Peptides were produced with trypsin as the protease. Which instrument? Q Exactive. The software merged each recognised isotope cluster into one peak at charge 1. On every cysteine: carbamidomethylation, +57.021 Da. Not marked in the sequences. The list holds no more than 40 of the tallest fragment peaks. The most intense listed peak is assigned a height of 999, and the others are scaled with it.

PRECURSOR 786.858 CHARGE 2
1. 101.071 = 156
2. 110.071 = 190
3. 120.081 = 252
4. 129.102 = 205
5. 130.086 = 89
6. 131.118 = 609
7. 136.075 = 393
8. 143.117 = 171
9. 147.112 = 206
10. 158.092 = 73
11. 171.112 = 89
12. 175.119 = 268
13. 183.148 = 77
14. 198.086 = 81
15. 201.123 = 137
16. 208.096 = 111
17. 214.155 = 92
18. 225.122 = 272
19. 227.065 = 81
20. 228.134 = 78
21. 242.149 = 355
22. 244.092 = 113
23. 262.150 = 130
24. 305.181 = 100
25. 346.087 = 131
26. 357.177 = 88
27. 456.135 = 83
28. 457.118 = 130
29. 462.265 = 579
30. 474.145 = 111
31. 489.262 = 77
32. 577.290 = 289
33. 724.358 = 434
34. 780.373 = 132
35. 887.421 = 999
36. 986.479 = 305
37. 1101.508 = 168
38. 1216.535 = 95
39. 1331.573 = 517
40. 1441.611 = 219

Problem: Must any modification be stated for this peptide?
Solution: Yes, the peptide is modified: deamidation on N5.

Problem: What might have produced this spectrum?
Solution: IQDDN[Deamidated]VYFDSLSR
Confidence: probable, 90%

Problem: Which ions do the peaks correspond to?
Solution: 101.071 [imm Q], 120.081 [imm F], 136.075 [imm Y], 158.092 [y1-17], 175.119 [y1], 201.123 [int(SL)], 214.155 [a2], 225.122 [b2-17], 242.149 [b2], 244.092 [int(QD)], 262.150 [y2], 346.087 [int(DDN[Deamidated])], 357.177 [b3], 462.265 [y4], 474.145 [int(QDDN[Deamidated])], 577.290 [y5], 724.358 [y6], 887.421 [y7], 986.479 [y8], 1101.508 [y9], 1216.535 [y10], 1331.573 [y11], 1441.611 [y12-18]

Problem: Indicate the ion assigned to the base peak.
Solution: The peak at m/z 887.421 is y7: the last 7 residues (YFDSLSR), charge 1+.

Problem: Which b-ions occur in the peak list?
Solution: b2 and b3.

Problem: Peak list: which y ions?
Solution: y1, y2, y4, y5, y6, y7, y8, y9, y10 and y11.

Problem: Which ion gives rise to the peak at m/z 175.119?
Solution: The peak at m/z 175.119 is y1: the last residue (R), charge 1+.